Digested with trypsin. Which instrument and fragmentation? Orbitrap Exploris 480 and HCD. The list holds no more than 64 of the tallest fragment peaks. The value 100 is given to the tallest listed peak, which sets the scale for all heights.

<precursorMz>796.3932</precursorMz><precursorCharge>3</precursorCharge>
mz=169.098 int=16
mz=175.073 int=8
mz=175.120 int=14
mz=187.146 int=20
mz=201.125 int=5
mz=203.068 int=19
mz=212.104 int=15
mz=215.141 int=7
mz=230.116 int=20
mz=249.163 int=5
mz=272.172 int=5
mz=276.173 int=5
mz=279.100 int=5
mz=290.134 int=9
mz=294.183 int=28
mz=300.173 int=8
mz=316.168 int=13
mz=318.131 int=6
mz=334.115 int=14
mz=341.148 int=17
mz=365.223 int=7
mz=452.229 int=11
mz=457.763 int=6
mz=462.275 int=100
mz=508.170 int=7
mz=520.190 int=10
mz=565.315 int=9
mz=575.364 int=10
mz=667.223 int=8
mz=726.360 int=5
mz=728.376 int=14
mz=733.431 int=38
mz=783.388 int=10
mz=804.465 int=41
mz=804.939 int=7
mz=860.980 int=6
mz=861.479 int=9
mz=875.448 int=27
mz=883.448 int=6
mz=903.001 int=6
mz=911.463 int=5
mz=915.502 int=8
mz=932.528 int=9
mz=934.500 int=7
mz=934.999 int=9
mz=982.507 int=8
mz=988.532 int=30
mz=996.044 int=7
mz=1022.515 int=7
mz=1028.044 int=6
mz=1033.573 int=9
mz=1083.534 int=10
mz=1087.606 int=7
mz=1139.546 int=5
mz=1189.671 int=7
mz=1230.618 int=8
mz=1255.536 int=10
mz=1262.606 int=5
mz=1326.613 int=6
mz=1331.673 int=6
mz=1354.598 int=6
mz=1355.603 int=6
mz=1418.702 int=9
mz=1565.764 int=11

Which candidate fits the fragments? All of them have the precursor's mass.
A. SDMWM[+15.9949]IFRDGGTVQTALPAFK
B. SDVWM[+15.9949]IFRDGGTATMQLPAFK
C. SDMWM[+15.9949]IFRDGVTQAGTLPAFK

Option C. Matched fragment ions of the b and y series: 11 for A, 5 for B and 16 for C.

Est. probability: 99%
Fragment assignments:
int(PA) 169.098
a2 175.073
int(TL-CO) 187.146
int(VT) 201.125
b2 203.068
int(TQ-H2O) 212.104
int(TL) 215.141
int(TQ) 230.116
y2-H2O 276.173
int(MW-CO) 290.134
y2 294.183
int(PAF) 316.168
int(MW) 318.131
b3 334.115
y3 365.223
y9-H2O(2+) 457.763
y4 462.275
b4 520.190
y5 575.364
b5 667.223
y7 733.431
y8 804.465
y16(2+) 860.980
y16(2+) 13C 861.479
y9-NH3 915.502
y9 932.528
y17(2+) 934.500
y17(2+) 13C 934.999
y10 1033.573
y12 1189.671
b10 1255.536
a11 1326.613
b11 1354.598
b11 13C 1355.603